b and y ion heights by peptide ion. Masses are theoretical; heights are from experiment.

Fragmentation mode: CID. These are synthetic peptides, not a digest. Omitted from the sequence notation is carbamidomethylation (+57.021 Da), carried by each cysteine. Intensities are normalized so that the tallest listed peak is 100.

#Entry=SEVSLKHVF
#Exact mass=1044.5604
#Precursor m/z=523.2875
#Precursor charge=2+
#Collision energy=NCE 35
[166.086]=13.1 "y1"
[217.082]=48.2 "b2"
[265.155]=22.8 "y2"
[316.150]=10.4 "b3"
[322.200]=1.1 "y5²⁺"
[365.716]=6.0 "y6²⁺"
[391.214]=54.2 "b7²⁺"
[402.214]=19.2 "y3"
[403.182]=9.3 "b4"
[415.250]=73.6 "y7²⁺"
[440.748]=100.0 "b8²⁺"
[479.771]=9.5 "y8²⁺"
[516.266]=1.5 "b5"
[530.309]=8.1 "y4"
[643.393]=16.7 "y5"
[644.361]=6.6 "b6"
[730.425]=50.1 "y6"
[781.420]=18.3 "b7"
[829.493]=33.2 "y7"
[880.489]=12.5 "b8"

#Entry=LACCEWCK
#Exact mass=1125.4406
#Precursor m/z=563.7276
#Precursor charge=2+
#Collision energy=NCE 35
[185.128]=4.5 "b2"
[307.143]=6.9 "y2"
[311.636]=0.1 "y4²⁺"
[345.159]=6.8 "b3"
[391.652]=0.2 "y5²⁺"
[471.667]=100.0 "y6²⁺"
[493.223]=9.9 "y3"
[505.190]=1.4 "b4"
[507.186]=12.1 "y7²⁺"
[622.265]=7.6 "y4"
[634.232]=3.7 "b5"
[782.296]=24.3 "y5"
[820.312]=4.2 "b6"
[942.327]=34.9 "y6"
[980.342]=9.0 "b7"
[1013.364]=6.9 "y7"

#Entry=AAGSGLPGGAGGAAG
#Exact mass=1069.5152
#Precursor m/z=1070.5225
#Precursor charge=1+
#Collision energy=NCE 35
[332.156]=0.3 "y5"
[344.156]=0.1 "b5"
[403.194]=0.2 "y6"
[457.241]=0.6 "b6"
[460.215]=0.8 "y7"
[517.237]=0.5 "y8"
[554.293]=0.4 "b7"
[611.315]=0.8 "b8"
[614.289]=100.0 "y9"
[668.336]=1.9 "b9"
[727.373]=2.6 "y10"
[739.373]=7.3 "b10"
[784.395]=4.6 "y11"
[796.395]=2.8 "b11"
[853.416]=4.9 "b12"
[871.427]=2.1 "y12"
[924.453]=22.9 "b13"
[928.448]=10.9 "y13"
[995.490]=31.3 "b14"
[999.485]=0.4 "y14"

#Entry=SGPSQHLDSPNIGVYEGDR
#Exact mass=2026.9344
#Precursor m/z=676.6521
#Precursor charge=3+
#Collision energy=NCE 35
[242.114]=0.3 "b3"
[290.146]=0.6 "y2"
[297.635]=0.5 "b6²⁺"
[320.140]=2.2 "y5²⁺"
[329.146]=0.5 "b4"
[347.167]=8.9 "y3"
[354.177]=0.2 "b7²⁺"
[369.674]=0.5 "y6²⁺"
[398.185]=0.7 "y7²⁺"
[454.727]=4.1 "y8²⁺"
[457.204]=1.1 "b5"
[476.210]=15.4 "y4"
[503.733]=2.3 "b10²⁺"
[511.749]=0.4 "y9²⁺"
[560.275]=12.2 "y10²⁺"
[560.755]=43.8 "b11²⁺"
[594.263]=8.7 "b6"
[603.791]=36.7 "y11²⁺"
[617.297]=41.3 "b12²⁺"
[639.273]=71.1 "y5"
[645.807]=35.6 "b13²⁺"
[661.305]=1.1 "y12²⁺"
[695.341]=36.7 "b14²⁺"
[707.347]=2.9 "b7"
[717.847]=1.6 "y13²⁺"
[738.342]=24.0 "y6"
[776.873]=13.8 "b15²⁺"
[786.376]=2.6 "y14²⁺"
[795.363]=100.0 "y7"
[822.374]=11.7 "b8"
[841.394]=11.5 "b16²⁺"
[850.405]=1.2 "y15²⁺"
[869.905]=1.6 "b17²⁺"
[908.447]=8.2 "y8"
[909.406]=18.2 "b9"
[927.419]=1.0 "b18²⁺"
[942.448]=2.2 "y17²⁺"
[970.958]=0.5 "y18²⁺"
[1006.459]=0.5 "b10"
[1022.490]=2.1 "y9"
[1119.543]=0.8 "y10"
[1120.502]=6.4 "b11"
[1206.575]=0.9 "y11"
[1233.586]=1.6 "b12"
[1290.607]=1.6 "b13"
[1321.602]=0.2 "y12"
[1389.676]=0.6 "b14"
[1434.686]=0.1 "y13"
[1552.739]=0.1 "b15"

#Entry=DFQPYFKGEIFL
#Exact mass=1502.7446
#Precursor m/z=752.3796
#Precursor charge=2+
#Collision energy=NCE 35
[263.103]=4.1 "b2"
[279.170]=15.7 "y2"
[391.161]=10.9 "b3"
[392.254]=6.1 "y3"
[427.245]=0.2 "y7²⁺"
[463.724]=0.3 "b7²⁺"
[488.214]=0.9 "b4"
[492.235]=0.8 "b8²⁺"
[508.776]=1.0 "y8²⁺"
[521.297]=0.8 "y4"
[557.303]=3.5 "y9²⁺"
[578.318]=2.0 "y5"
[613.298]=15.4 "b10²⁺"
[621.332]=21.5 "y10²⁺"
[651.277]=4.7 "b5"
[686.832]=100.0 "b11²⁺"
[694.866]=3.0 "y11²⁺"
[706.413]=11.1 "y6"
[798.346]=11.0 "b6"
[853.482]=5.3 "y7"
[926.441]=2.7 "b7"
[983.462]=2.2 "b8"
[1016.545]=3.4 "y8"
[1112.505]=9.6 "b9"
[1113.598]=83.2 "y9"
[1225.589]=43.2 "b10"
[1241.656]=1.5 "y10"
[1372.657]=2.2 "b11"
[1388.725]=0.1 "y11"

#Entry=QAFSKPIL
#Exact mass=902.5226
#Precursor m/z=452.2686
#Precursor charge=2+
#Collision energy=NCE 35
[132.102]=20.5 "y1"
[200.103]=21.1 "b2"
[235.670]=0.7 "y4²⁺"
[245.186]=3.6 "y2"
[279.186]=0.1 "y5²⁺"
[330.179]=20.8 "b6²⁺"
[342.239]=57.1 "y3"
[347.171]=12.3 "b3"
[352.721]=100.0 "y6²⁺"
[386.721]=38.9 "b7²⁺"
[388.239]=1.7 "y7²⁺"
[470.334]=78.3 "y4"
[557.366]=84.8 "y5"
[562.298]=1.8 "b5"
[659.351]=2.8 "b6"
[704.434]=71.5 "y6"
[772.435]=22.1 "b7"
[775.471]=2.7 "y7"

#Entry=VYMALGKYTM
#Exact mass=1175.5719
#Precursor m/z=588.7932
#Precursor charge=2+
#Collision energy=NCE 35
[251.106]=20.1 "y2"
[263.139]=31.8 "b2"
[300.147]=0.8 "y5²⁺"
[382.212]=1.0 "b7²⁺"
[392.207]=1.8 "y7²⁺"
[394.180]=20.8 "b3"
[414.169]=10.7 "y3"
[457.727]=14.0 "y8²⁺"
[463.744]=2.4 "b8²⁺"
[465.217]=28.2 "b4"
[514.268]=37.1 "b9²⁺"
[539.259]=12.5 "y9²⁺"
[542.264]=16.5 "y4"
[578.301]=69.8 "b5"
[599.286]=100.0 "y5"
[635.322]=8.5 "b6"
[712.370]=45.3 "y6"
[763.417]=13.2 "b7"
[783.407]=37.1 "y7"
[914.447]=56.6 "y8"
[926.480]=32.9 "b8"
[1027.528]=68.5 "b9"
[1077.511]=2.4 "y9"

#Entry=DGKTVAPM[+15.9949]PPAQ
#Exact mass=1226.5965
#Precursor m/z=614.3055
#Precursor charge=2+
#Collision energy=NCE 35
[173.056]=0.1 "b2"
[218.114]=0.2 "y2"
[301.151]=1.6 "b3"
[315.166]=2.0 "y3"
[402.198]=3.0 "b4"
[408.700]=0.2 "b8²⁺"
[412.219]=53.9 "y4"
[457.226]=1.6 "b9²⁺"
[501.267]=41.9 "b5"
[505.752]=1.0 "b10²⁺"
[528.281]=2.0 "y10²⁺"
[541.271]=3.7 "b11²⁺"
[556.792]=2.8 "y11²⁺"
[559.254]=3.1 "y5"
[572.304]=89.2 "b6"
[656.307]=100.0 "y6"
[669.357]=2.3 "b7"
[727.344]=58.0 "y7"
[816.392]=46.7 "b8"
[826.413]=3.6 "y8"
[913.445]=1.5 "b9"
[927.460]=5.2 "y9"
[1010.498]=0.3 "b10"
[1055.555]=0.1 "y10"
[1081.535]=9.3 "b11"
[1112.577]=0.1 "y11"

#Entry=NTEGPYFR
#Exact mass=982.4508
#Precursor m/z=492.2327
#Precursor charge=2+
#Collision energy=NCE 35
[175.119]=2.5 "y1"
[216.098]=60.5 "b2"
[291.655]=1.2 "y4²⁺"
[320.166]=0.4 "y5²⁺"
[322.187]=5.6 "y2"
[345.140]=13.6 "b3"
[402.162]=7.1 "b4"
[435.211]=18.5 "y7²⁺"
[485.251]=1.1 "y3"
[499.215]=0.1 "b5"
[582.303]=22.9 "y4"
[639.325]=100.0 "y5"
[662.278]=1.0 "b6"
[768.367]=94.2 "y6"
[809.346]=1.3 "b7"
[869.415]=0.8 "y7"

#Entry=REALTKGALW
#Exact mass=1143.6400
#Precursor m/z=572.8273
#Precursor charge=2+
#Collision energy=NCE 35
[205.097]=20.1 "y1"
[286.151]=5.3 "b2"
[286.164]=5.3 "b5²⁺"
[318.181]=28.7 "y2"
[338.195]=1.1 "y6²⁺"
[350.211]=2.6 "b6²⁺"
[357.188]=9.2 "b3"
[378.722]=3.5 "b7²⁺"
[389.218]=9.2 "y3"
[414.240]=14.4 "b8²⁺"
[430.255]=0.9 "y8²⁺"
[446.240]=3.9 "y4"
[470.272]=100.0 "b4"
[470.782]=100.0 "b9²⁺"
[494.777]=2.6 "y9²⁺"
[675.382]=4.8 "y6"
[699.415]=43.4 "b6"
[756.436]=11.7 "b7"
[788.466]=1.7 "y7"
[827.473]=46.8 "b8"
[859.504]=1.8 "y8"
[940.557]=14.7 "b9"
[988.546]=3.4 "y9"

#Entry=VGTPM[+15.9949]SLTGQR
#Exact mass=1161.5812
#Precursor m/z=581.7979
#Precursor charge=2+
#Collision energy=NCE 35
[175.119]=1.2 "y1"
[258.145]=2.6 "b3"
[287.669]=0.2 "y5²⁺"
[303.178]=1.8 "y2"
[331.185]=0.2 "y6²⁺"
[355.198]=0.3 "b4"
[360.199]=7.0 "y3"
[404.703]=0.7 "y7²⁺"
[453.229]=100.0 "y8²⁺"
[461.247]=11.0 "y4"
[502.233]=2.7 "b5"
[503.753]=17.7 "y9²⁺"
[532.264]=1.0 "y10²⁺"
[574.331]=7.8 "y5"
[589.265]=0.4 "b6"
[661.363]=9.6 "y6"
[702.349]=2.2 "b7"
[803.397]=1.3 "b8"
[808.398]=4.5 "y7"
[860.418]=0.7 "b9"
[905.451]=13.1 "y8"
[988.477]=1.5 "b10"
[1006.499]=0.6 "y9"
[1063.520]=0.5 "y10"

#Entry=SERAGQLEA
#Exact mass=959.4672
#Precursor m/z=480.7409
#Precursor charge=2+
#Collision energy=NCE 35
[217.082]=2.8 "b2"
[219.098]=5.9 "y2"
[222.614]=0.1 "b4²⁺"
[251.124]=0.8 "b5²⁺"
[315.154]=0.1 "b6²⁺"
[332.182]=7.2 "y3"
[371.696]=7.6 "b7²⁺"
[373.183]=7.9 "b3"
[436.217]=100.0 "b8²⁺"
[444.220]=6.0 "b4"
[460.240]=1.9 "y4"
[501.242]=2.3 "b5"
[517.262]=1.4 "y5"
[588.299]=5.2 "y6"
[629.300]=12.9 "b6"
[742.384]=28.2 "b7"
[744.400]=5.1 "y7"
[871.427]=1.2 "b8"

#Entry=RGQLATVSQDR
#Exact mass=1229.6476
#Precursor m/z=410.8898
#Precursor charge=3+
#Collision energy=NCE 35
[171.598]=0.2 "b3²⁺"
[175.119]=3.0 "y1"
[209.606]=0.1 "y3²⁺"
[214.130]=1.3 "b2"
[228.140]=1.5 "b4²⁺"
[253.122]=12.1 "y4²⁺"
[263.658]=23.5 "b5²⁺"
[290.146]=8.4 "y2"
[302.656]=17.5 "y5²⁺"
[314.182]=20.4 "b6²⁺"
[342.188]=4.5 "b3"
[353.180]=27.9 "y6²⁺"
[363.716]=39.6 "b7²⁺"
[388.698]=2.6 "y7²⁺"
[418.204]=18.2 "y3"
[445.241]=0.2 "y8²⁺"
[455.272]=14.8 "b4"
[471.262]=9.1 "b9²⁺"
[505.237]=100.0 "y4"
[509.270]=3.0 "y9²⁺"
[526.310]=18.7 "b5"
[528.775]=3.2 "b10²⁺"
[537.781]=1.0 "y10²⁺"
[604.305]=12.5 "y5"
[627.357]=14.2 "b6"
[705.353]=19.5 "y6"
[726.426]=5.8 "b7"
[776.390]=0.1 "y7"
[813.458]=0.2 "b8"

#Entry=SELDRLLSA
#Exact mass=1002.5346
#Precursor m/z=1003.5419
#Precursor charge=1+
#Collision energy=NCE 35
[290.171]=0.1 "y3"
[330.166]=1.6 "b3"
[403.255]=0.4 "y4"
[445.193]=2.9 "b4"
[559.356]=100.0 "y5"
[601.294]=30.7 "b5"
[674.383]=4.8 "y6"
[714.378]=7.6 "b6"
[787.467]=92.8 "y7"
[827.462]=16.5 "b7"
[914.494]=19.7 "b8"
[916.510]=2.0 "y8"